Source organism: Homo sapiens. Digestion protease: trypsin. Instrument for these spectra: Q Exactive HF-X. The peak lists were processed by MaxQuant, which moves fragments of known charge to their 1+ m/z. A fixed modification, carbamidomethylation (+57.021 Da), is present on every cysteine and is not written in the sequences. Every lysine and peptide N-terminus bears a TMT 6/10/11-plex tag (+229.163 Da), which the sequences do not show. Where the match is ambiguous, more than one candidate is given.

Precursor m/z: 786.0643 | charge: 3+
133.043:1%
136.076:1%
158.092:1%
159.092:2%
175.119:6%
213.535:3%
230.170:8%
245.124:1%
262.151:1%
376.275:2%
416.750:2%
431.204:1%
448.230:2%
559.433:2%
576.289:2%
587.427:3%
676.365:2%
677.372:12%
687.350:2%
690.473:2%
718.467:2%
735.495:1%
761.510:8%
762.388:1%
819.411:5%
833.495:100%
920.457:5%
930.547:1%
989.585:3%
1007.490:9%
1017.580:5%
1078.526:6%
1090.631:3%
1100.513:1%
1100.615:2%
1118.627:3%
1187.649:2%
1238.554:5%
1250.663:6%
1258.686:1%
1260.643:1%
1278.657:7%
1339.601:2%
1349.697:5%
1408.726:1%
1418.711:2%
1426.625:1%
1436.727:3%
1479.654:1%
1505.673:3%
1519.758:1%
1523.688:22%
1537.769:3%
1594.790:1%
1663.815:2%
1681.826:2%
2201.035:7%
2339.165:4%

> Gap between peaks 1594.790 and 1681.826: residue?
Peak-to-peak difference 87.036; matches serine (S), residue mass 87.032.

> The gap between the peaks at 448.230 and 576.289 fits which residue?
Here the gap is 128.059, a match for glutamine (Q) with its residue mass of 128.059.

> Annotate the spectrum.
y1 +R 175.119
y2 +S 262.151
y3 +W 448.230
y4 +Q 576.289
y6 +SV 762.388
y7 +G 819.411
y8 +T 920.457
y9 +S 1007.490
y10 +A 1078.526
y11 +C 1238.554
y12 +T 1339.601
y13 +S 1426.625
y14 +P 1523.688
b1 +K 587.427
b2 +M 718.467
b3 +D 833.495
b4 +P 930.547
b5 +S 1017.580
b6 +T 1118.627
b7 +C 1278.657
b8 +A 1349.697
b9 +S 1436.727
b10 +T 1537.769
b11 +G 1594.790
b12 +S 1681.826
y1-NH3 158.092
y2-NH3 245.124
y3-NH3 431.204
y14-H2O 1505.673
b6-H2O 1100.615
b7-H2O 1260.643
b9-H2O 1418.711
b10-H2O 1519.758
b12-H2O 1663.815
a1 559.433
a2 690.473
a5 989.585
a6 1090.631
a7 1250.663
a9 1408.726
immonium C(cam) 133.043
immonium W 159.092
cleaved tag 230.170

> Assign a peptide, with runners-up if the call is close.
KMDPSTCASTGSVQWSR
Estimated probability: 99%

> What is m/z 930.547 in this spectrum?
The m/z 930.547 peak is b4, meaning the first 4 residues (KMDP), charge 1+.

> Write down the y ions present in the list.
y1, y2, y3, y4, y6, y7, y8, y9, y10, y11, y12, y13 and y14.

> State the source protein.
Disintegrin and metalloproteinase domain-containing protein 10 (ADAM10, O14672), residues 601 to 617.